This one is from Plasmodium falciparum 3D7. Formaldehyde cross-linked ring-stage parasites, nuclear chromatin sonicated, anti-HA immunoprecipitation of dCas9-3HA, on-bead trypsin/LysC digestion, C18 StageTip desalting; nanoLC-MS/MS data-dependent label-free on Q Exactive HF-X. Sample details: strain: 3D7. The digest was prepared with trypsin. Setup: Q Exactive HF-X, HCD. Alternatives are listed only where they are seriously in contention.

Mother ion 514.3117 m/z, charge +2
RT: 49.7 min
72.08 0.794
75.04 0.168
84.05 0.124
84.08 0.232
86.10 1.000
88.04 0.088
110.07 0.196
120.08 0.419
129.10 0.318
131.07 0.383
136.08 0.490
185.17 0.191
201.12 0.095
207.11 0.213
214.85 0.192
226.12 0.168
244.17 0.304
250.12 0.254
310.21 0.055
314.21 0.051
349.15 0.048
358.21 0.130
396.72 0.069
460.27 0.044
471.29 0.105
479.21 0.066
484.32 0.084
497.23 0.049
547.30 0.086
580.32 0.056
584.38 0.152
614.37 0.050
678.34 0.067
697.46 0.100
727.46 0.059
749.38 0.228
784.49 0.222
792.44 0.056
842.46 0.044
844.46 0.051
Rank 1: GSVSLILNPK (firm)
Elemental formula: C46H82N12O14
Monoisotopic mass: 1026.6073 Da
Share of listed intensity explained: 48%
Organism: Plasmodium falciparum
Order not shown by the fragments: G1-V3, P9-K10
Assigned peaks:
72.08 0.794 "immonium V"
75.04 0.168 "unknown"
84.05 0.124 "unknown"
84.08 0.232 "immonium K-NH3"
86.10 1.000 "immonium L/I"
88.04 0.088 "unknown"
110.07 0.196 "unknown"
120.08 0.419 "unknown"
129.10 0.318 "y1-H2O"
131.07 0.383 "unknown"
136.08 0.490 "unknown"
185.17 0.191 "unknown"
201.12 0.095 "unknown"
207.11 0.213 "unknown"
214.85 0.192 "unknown"
226.12 0.168 "b3-H2O"
244.17 0.304 "y2"
250.12 0.254 "unknown"
310.21 0.055 "unknown"
314.21 0.051 "internal SLI"
349.15 0.048 "unknown"
358.21 0.130 "y3"
396.72 0.069 "unknown"
460.27 0.044 "unknown"
471.29 0.105 "y4"
479.21 0.066 "unknown"
484.32 0.084 "unknown"
497.23 0.049 "unknown"
547.30 0.086 "unknown"
580.32 0.056 "unknown"
584.38 0.152 "y5"
614.37 0.050 "unknown"
678.34 0.067 "unknown"
697.46 0.100 "y6"
727.46 0.059 "unknown"
749.38 0.228 "unknown"
784.49 0.222 "y7"
792.44 0.056 "unknown"
842.46 0.044 "unknown"
844.46 0.051 "unknown"